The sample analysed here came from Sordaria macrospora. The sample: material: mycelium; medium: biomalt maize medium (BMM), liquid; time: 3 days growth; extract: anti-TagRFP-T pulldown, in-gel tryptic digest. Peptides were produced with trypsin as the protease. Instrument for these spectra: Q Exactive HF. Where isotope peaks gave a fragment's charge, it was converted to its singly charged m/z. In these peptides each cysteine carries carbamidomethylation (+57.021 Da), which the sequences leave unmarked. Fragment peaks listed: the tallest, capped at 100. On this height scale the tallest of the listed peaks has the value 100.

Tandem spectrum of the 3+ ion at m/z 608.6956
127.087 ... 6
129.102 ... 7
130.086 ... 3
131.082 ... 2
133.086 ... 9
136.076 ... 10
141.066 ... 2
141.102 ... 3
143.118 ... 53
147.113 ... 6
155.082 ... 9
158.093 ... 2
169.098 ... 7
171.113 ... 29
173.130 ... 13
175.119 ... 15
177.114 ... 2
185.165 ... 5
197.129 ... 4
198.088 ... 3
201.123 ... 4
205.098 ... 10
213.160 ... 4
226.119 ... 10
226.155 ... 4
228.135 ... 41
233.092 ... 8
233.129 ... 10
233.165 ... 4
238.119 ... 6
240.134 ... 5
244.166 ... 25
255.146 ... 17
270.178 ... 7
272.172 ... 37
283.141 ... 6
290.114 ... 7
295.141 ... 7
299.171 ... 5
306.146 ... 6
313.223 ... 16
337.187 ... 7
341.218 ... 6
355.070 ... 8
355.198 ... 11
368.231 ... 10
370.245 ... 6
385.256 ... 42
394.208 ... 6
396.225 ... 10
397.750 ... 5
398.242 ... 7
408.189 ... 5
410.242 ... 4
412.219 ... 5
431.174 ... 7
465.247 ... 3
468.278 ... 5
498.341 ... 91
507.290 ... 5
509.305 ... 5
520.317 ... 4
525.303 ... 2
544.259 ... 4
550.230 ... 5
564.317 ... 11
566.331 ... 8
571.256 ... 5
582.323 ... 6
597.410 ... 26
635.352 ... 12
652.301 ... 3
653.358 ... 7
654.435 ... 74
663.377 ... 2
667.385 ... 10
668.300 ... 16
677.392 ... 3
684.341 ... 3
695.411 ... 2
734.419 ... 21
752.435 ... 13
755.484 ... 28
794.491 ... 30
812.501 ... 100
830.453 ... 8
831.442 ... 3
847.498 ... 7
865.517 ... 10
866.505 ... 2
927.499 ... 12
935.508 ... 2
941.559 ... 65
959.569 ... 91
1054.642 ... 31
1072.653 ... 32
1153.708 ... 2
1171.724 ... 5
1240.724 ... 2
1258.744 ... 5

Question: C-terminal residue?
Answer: Arginine (R)

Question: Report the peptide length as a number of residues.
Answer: A total of 19 residues.

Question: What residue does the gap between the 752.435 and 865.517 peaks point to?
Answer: Observed 113.082, residue mass 113.084, matched to leucine or isoleucine (L/I).

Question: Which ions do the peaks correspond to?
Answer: 127.087 is int(GP-CO) | 141.102 is int(PA-CO) | 143.118 is a2 | 155.082 is int(GP) | 158.093 is y1-NH3 | 169.098 is int(PA) | 171.113 is b2 | 175.119 is y1 | 185.165 is int(VI-CO) | 205.098 is int(FG) | 213.160 is int(VI) | 226.119 is int(GPA) | 228.135 is b3 | 255.146 is y2-NH3 | 272.172 is y2 | 306.146 is int(FGT) | 313.223 is a4 | 341.218 is b4 | 355.198 is int(PASV) | 368.231 is y3-NH3 | 370.245 is a5 | 385.256 is y3 | 397.750 is y8-H2O++ | 398.242 is b5 | 498.341 is y4 | 566.331 is b7 | 597.410 is y5 | 635.352 is b8-H2O | 653.358 is b8 | 654.435 is y6 | 734.419 is b9-H2O | 752.435 is b9 | 755.484 is y7 | 794.491 is y8-H2O | 812.501 is y8 | 847.498 is b10-H2O | 865.517 is b10 | 941.559 is y9-H2O | 959.569 is y9 | 1054.642 is y10-H2O | 1072.653 is y10 | 1153.708 is y11-H2O | 1171.724 is y11 | 1258.744 is y12

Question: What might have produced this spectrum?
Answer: AVGLGPASVIFGTGVLLPR - 0.99